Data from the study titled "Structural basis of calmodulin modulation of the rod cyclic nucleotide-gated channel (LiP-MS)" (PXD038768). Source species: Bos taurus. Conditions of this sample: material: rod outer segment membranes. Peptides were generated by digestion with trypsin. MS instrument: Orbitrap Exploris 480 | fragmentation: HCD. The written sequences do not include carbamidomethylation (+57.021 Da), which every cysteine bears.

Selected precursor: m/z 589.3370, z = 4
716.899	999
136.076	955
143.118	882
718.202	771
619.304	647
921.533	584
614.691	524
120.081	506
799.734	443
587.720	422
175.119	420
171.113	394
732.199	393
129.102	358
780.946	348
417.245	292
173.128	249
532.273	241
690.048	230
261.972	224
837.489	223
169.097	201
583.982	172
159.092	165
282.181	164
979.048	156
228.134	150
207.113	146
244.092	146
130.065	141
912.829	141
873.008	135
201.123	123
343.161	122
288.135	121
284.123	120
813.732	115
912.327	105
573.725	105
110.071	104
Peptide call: AVVQDPALKPLALVYGEATSRR 0.90
Molecular formula: C105H176N30O31
Monoisotopic mass: 2353.3118 Da
Mass error: +3.0 ppm
Bonds covered: 8 of 21
Measured neutral mass: 2353.319 Da
Stretches of unproven order: A1-V2, V3-Q4, P10-R21
Identified fragments:
716.899	999 (y13++)
136.076	955 (immonium Y)
143.118	882 (a2)
718.202	771 (?)
619.304	647 (?)
921.533	584 (y17++)
614.691	524 (y17+++)
120.081	506 (?)
799.734	443 (?)
587.720	422 (?)
175.119	420 (y1)
171.113	394 (b2)
732.199	393 (?)
129.102	358 (?)
780.946	348 (y14++)
417.245	292 (?)
173.128	249 (?)
532.273	241 (?)
690.048	230 (?)
261.972	224 (?)
837.489	223 (y15++)
169.097	201 (int PA)
583.982	172 (?)
159.092	165 (?)
282.181	164 (int PAL)
979.048	156 (y18++)
228.134	150 (int VQ)
207.113	146 (?)
244.092	146 (int QD)
130.065	141 (?)
912.829	141 (?)
873.008	135 (y16++)
201.123	123 (?)
343.161	122 (int VQD)
288.135	121 (?)
284.123	120 (int DPA)
813.732	115 (?)
912.327	105 (?)
573.725	105 (?)
110.071	104 (?)